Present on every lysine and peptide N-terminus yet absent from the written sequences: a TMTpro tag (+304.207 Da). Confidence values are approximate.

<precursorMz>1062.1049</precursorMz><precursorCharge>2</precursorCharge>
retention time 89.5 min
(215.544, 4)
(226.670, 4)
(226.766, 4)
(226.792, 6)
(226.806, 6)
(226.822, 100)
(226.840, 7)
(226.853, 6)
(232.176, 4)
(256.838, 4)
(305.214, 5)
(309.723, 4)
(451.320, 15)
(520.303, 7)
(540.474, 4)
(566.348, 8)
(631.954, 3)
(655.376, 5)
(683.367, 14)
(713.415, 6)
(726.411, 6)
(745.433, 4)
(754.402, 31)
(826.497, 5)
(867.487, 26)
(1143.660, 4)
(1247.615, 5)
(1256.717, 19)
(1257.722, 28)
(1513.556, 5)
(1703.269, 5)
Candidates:
1) SQYAIPGLYLFDK, 99%
Modifications: only the fixed ones | Mass error: -0.3 ppm | Intensity explained: 49% | Protein match: Glucose-1-phosphate thymidylyltransferase (rfbA, Q6MLY3) | Taxon: Bdellovibrio bacteriovorus | Observed mass: 2122.195 Da | Residues the ladder does not order: S1-Q2, P6-Y9
Ion assignments:
b4: 754.402
y8 iso1: 1257.722
b5: 867.487
y8: 1256.717
y1: 451.320
b3: 683.367
y2: 566.348
b2: 520.303
y3: 713.415
a4: 726.411
y4: 826.497
tag ion: 305.214
a3: 655.376

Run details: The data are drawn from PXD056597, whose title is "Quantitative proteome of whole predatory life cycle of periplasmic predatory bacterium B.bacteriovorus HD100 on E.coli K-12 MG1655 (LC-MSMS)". Species sampled: Bdellovibrio bacteriovorus HD100. The sample: strain: HD100 and K-12 MG1655; material: cell pellet; genotype: wild type; medium: Ca/HEPES buffer. Enzyme used for proteolysis: trypsin. Spectrometer: Orbitrap Fusion Lumos.